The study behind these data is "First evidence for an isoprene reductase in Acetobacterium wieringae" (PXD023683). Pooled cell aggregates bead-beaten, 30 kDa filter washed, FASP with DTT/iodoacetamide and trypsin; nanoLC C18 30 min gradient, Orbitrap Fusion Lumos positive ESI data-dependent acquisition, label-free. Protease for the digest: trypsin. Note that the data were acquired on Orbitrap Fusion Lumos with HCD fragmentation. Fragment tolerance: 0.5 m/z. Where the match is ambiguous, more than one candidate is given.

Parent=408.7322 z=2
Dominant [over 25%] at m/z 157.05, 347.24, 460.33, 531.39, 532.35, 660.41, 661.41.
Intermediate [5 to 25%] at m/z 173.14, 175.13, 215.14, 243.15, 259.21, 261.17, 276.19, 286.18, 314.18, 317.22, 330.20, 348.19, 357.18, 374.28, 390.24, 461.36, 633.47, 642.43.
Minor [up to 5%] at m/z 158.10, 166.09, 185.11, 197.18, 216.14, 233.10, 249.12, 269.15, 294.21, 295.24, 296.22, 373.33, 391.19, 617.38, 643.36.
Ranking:
* (+43.01)-IEAIATR, 80%
* something else, 20%
Fragment annotation: 157.05 is b1, 175.13 is y1, 259.21 is y2-17, 276.19 is y2, 286.18 is b2, 330.20 is y3-17, 347.24 is y3, 357.18 is b3, 460.33 is y4, 461.36 is y4 isotope, 531.39 is y5, 532.35 is y5 isotope, 642.43 is b6 or y6-18, 660.41 is y6, 661.41 is y6 isotope